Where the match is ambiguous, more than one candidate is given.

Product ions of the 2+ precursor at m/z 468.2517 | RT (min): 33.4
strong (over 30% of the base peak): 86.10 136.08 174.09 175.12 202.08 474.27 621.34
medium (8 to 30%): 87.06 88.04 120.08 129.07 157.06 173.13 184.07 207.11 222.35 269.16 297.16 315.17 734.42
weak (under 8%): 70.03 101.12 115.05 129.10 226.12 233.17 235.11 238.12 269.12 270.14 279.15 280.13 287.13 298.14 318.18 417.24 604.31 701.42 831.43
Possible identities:
* NSLFGELR: 99%
Mods: none
Theoretical neutral mass: 934.4872 Da
Share of listed intensity explained: 69%
Precursor neutral mass: 934.489 Da
Stretches of unproven order: N1-S2, E6-L7
Interpreted peaks: 175.12 [y1]; 417.24 [y3]; 474.27 [y4]; 621.34 [y5]; 734.42 [y6]; 202.08 [b2]; 315.17 [b3]; 604.31 [y5-NH3]; 184.07 [b2-H2O]; 297.16 [b3-H2O]; 298.14 [b3-NH3]; 87.06 [a1]; 174.09 [a2]; 318.18 [internal LFG]; 86.10 [L/I immonium]; 120.08 [F immonium]

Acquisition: Protease: trypsin. How were the ions fragmented? By HCD.